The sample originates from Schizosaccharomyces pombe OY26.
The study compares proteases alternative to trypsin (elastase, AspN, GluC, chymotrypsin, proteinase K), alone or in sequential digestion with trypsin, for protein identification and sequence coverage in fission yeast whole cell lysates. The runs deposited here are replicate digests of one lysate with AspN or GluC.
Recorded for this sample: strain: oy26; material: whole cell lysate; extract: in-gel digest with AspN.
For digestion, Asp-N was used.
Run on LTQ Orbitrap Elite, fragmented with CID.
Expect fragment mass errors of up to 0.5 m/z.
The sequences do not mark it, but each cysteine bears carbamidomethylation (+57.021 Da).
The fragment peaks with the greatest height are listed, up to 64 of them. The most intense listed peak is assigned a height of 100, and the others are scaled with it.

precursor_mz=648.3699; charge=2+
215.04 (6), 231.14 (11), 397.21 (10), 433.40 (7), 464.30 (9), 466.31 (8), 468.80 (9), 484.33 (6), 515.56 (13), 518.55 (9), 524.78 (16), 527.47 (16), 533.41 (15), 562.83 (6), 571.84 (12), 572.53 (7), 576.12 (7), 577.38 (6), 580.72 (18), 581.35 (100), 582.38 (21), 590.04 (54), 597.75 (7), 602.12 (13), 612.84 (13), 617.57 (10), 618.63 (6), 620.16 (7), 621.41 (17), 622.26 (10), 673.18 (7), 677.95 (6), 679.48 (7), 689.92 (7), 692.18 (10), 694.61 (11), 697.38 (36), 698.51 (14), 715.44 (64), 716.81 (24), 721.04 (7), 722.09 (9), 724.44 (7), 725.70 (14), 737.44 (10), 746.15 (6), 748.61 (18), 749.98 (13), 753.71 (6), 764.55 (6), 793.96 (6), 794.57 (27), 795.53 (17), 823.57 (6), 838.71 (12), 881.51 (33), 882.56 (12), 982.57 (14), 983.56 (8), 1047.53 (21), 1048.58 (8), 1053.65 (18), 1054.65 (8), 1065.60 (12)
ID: EIATSGRPGPVLV (prob. 98%)
Modifications: none | Formula: C57H98N16O18 | Theoretical neutral mass: 1294.7245 Da | Share of listed intensity explained: 57% | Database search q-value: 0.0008 | Measured neutral mass: 1294.725 Da | Peptide ends: one end was not made by the enzyme
Fragment annotation: 215.04: a2; 231.14: y2; 397.21: b4-H2O; 466.31: y5-H2O; 527.47: y11++; 533.41: b11++; 581.35: y6; 582.38: y6 isotope; 590.04: b12++; 697.38: b7-H2O; 698.51: b7-H2O isotope; 715.44: b7; 737.44: y7; 794.57: y8; 795.53: y8 isotope; 881.51: y9; 882.56: y9 isotope; 982.57: y10; 983.56: y10 isotope; 1047.53: b11-H2O; 1053.65: y11; 1054.65: y11 isotope; 1065.60: b11